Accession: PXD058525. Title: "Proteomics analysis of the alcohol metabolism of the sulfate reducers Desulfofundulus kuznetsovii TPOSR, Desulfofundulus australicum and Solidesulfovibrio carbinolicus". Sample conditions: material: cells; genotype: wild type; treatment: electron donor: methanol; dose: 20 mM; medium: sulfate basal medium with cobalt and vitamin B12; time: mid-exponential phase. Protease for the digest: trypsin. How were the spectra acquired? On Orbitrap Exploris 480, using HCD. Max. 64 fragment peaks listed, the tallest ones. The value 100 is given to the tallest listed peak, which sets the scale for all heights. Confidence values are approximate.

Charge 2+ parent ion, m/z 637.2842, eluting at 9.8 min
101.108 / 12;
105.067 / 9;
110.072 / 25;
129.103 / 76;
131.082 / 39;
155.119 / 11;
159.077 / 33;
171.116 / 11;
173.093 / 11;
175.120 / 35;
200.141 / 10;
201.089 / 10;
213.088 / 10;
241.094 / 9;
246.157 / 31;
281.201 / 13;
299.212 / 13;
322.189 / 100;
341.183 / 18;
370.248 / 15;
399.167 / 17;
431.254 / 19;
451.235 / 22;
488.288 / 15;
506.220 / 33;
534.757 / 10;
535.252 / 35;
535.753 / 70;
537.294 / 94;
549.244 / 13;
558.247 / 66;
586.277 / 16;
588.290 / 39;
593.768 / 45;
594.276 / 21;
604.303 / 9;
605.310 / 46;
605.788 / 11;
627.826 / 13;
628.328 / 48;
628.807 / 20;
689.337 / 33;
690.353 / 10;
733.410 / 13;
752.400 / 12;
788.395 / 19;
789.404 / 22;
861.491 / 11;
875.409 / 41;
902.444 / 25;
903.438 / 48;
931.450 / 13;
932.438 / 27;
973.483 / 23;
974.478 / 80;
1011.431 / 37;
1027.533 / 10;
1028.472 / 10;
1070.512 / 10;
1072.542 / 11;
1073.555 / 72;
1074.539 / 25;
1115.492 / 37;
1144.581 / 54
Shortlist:
* SASH[Oxidation]GETHEFR, 0.90
Modifications: oxidation on H4; Matched intensity: 35%; Source protein: Chaperone protein HtpG (htpG, A0A4P6HHB8); Measured neutral mass: 1272.554 Da
Fragment matches: {"y1+": 175.120, "y2+": 322.189, "y3+": 451.235, "y4+": 588.290, "y5+": 689.337, "y7+": 875.409, "y8+": 1028.472, "y9+": 1115.492, "y9++": 558.247, "y10++": 593.768, "b2+": 159.077, "b4+": 399.167, "y8-NH3+": 1011.431, "y8-NH3++": 506.220, "y9-H2O++": 549.244, "a2+": 131.082, "imm H": 110.072}